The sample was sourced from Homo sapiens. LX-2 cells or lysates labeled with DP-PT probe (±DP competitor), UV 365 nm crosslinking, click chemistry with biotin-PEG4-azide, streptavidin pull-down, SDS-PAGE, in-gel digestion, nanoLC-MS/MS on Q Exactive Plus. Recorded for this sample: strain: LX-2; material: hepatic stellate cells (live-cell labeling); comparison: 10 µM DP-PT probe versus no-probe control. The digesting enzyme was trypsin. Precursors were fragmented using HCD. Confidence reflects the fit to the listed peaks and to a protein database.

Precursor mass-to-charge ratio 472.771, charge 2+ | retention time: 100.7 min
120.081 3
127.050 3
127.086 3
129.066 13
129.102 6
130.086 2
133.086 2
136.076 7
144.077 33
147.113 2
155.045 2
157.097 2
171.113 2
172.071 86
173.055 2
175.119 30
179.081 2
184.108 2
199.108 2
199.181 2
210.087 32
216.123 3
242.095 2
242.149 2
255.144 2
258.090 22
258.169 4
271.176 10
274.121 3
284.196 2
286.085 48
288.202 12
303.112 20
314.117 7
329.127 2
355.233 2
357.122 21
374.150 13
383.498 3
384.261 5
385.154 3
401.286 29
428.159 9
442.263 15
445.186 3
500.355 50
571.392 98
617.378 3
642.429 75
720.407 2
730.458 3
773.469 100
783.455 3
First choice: [+43.0058]-QMAAVLLR - fair, 80%
Identified fragments:
144.08 a1
171.11 AV internal
172.07 b1
175.12 y1
242.15 AAV internal
271.18 y2-17
274.12 MAA internal
284.20 AVL internal
286.09 b2-17
288.20 y2
303.11 b2
355.23 AAVL internal
357.12 b3-17
374.15 b3
384.26 y3-17
401.29 y3
428.16 b4-17
445.19 b4
500.36 y4
571.39 y5
642.43 y6
773.47 y7